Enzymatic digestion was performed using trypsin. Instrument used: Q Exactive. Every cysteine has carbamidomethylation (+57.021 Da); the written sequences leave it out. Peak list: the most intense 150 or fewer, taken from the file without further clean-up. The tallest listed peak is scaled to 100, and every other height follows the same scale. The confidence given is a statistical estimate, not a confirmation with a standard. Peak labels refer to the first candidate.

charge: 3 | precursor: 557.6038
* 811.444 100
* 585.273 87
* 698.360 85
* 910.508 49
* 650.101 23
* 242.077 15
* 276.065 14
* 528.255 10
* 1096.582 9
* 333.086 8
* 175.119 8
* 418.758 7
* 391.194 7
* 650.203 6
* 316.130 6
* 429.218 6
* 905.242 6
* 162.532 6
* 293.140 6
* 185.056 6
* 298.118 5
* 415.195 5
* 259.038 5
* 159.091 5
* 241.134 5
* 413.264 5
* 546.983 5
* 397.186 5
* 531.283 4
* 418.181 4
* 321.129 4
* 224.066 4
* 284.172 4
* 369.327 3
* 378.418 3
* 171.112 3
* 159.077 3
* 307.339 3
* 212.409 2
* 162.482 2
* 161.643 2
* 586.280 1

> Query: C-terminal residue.
Arginine (R)

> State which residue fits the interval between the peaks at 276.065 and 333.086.
The interval measures 57.021 and matches glycine (G), residue mass 57.021.

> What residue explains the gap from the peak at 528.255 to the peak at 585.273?
The interval measures 57.018 and matches glycine (G), residue mass 57.021.

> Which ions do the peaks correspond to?
y(1) +R 175.12 | y(3) +SE 391.19 | y(4) +H 528.26 | y(5) +G 585.27 | y(5) 2+ 293.14 | y(6) +L 698.36 | y(7) +I 811.44 | y(8) +V 910.51 | y(9) +W 1096.58 | b(2) +DC 276.07 | b(3) +G 333.09 | int(GI) 171.11 | int(EW-H2O) 298.12 | int(EW) 316.13 | int(EWV-H2O) 397.19 | int(EWV) 415.20 | immonium W 159.09 | y(5) iso1 586.28

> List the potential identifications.
1) DCGIEWVILGHSER (confidence 0.99)

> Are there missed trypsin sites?
None.

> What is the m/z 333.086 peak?
Ion b(3) is the peak at m/z 333.086: the first 3 residues (DCG), charge 1+.

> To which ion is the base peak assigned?
At m/z 811.444: y(7), corresponding to the last 7 residues (ILGHSER), charge 1+.

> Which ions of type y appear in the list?
y1, y3, y4, y5, y6, y7, y8 and y9.